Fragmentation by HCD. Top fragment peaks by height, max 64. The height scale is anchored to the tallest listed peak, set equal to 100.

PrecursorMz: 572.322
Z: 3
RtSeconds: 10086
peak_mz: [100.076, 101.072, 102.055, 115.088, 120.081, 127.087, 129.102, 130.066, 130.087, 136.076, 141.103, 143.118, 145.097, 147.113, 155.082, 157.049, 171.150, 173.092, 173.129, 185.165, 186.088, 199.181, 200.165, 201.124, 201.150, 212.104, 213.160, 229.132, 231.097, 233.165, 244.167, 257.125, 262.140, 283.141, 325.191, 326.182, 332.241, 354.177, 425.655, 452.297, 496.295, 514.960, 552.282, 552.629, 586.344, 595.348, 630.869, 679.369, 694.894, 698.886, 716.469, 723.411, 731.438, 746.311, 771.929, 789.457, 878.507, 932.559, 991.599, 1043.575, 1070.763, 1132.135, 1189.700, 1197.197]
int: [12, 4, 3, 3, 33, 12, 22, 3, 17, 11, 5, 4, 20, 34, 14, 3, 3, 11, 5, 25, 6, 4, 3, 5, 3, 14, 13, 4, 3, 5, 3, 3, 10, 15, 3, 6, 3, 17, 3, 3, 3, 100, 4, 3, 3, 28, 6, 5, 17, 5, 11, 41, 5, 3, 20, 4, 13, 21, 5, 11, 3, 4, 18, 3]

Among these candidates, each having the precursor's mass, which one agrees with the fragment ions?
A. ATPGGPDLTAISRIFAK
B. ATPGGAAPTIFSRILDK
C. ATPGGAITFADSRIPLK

Result: B, ATPGGAAPTIFSRILDK. Matched b and y ions by option: 5 for A, 13 for B and 6 for C.

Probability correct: 0.99
Ion assignments: 120.081 imm. F, 129.102 y1-H2O, 130.087 y1-NH3, 145.097 a2, 147.113 y1, 155.082 b2-H2O, 173.092 b2, 186.088 internal-GGA, 212.104 internal-PGG, 257.125 internal-GGAA, 262.140 y2, 283.141 internal-PGGA, 354.177 internal-PGGAA, 496.295 y8²⁺, 514.960 y15³⁺, 586.344 y10-H2O²⁺, 595.348 y10²⁺, 630.869 y11²⁺, 694.894 y13²⁺, 723.411 y14²⁺, 731.438 y6, 771.929 y15²⁺, 878.507 y7, 991.599 y8, 1189.700 y10